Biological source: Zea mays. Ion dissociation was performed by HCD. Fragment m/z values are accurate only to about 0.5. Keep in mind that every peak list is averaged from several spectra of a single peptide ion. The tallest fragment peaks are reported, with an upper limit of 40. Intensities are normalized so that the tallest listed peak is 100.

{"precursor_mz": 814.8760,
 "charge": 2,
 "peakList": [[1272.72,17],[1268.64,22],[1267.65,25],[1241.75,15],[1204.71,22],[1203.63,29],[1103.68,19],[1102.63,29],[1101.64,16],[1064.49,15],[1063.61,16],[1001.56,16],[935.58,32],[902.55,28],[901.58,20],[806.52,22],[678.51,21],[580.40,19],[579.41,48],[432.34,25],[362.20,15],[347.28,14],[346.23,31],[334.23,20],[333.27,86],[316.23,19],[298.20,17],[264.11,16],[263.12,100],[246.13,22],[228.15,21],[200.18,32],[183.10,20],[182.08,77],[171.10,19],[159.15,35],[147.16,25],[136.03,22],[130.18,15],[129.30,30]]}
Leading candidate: DM[Oxidation]VGM[Oxidation]QEQVFVWK 99%
Mods: oxidation on M2 and oxidation on M5; Backbone bonds with an ion: 10 of 12; Stretches of unproven order: D1-M2, G4-M5
Peak labels: [(147.16, "y1"), (333.27, "y2"), (432.34, "y3"), (579.41, "y4"), (678.51, "y5"), (806.52, "y6"), (935.58, "y7"), (1063.61, "y8"), (1267.65, "y10"), (263.12, "b2"), (362.20, "b3"), (129.30, "y1-H2O"), (316.23, "y2-NH3"), (246.13, "b2-NH3"), (159.15, "immonium W"), (580.40, "y4 isotope"), (1268.64, "y10 isotope")]